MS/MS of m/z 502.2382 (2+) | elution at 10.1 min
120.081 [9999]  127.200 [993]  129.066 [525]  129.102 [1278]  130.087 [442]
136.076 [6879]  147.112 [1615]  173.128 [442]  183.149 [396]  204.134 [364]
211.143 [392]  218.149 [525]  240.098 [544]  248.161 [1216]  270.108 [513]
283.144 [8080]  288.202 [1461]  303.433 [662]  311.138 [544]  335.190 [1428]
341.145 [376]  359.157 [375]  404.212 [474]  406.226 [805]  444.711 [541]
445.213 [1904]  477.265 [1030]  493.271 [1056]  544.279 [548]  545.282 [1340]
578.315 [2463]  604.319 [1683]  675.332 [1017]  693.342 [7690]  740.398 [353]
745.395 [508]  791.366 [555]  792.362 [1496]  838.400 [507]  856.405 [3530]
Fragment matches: y1 +K 147.112 | y2 +T 248.161 | y3 +S 335.190 | y4 +A 406.226 | y5 +A 477.265 | y6 +T 578.315 | y7 +D 693.342 | y8 +Y 856.405 | b2 +FY 311.138 | y1-H2O 129.102 | y1-NH3 130.087 | y7-H2O 675.332 | y8-H2O 838.400 | a2 283.144 | DTAA internal 359.157 | immonium F 120.081 | immonium Y 136.076
Suggested sequence: FYDTAASTK - confident
Chemical formula: C45H66N10O16
Intensity explained: 73%
Observed mass: 1002.462 Da
Order not fixed by the main ion series: none

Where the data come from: Enzymatic digestion was performed using trypsin. Fragmentation was carried out by HCD.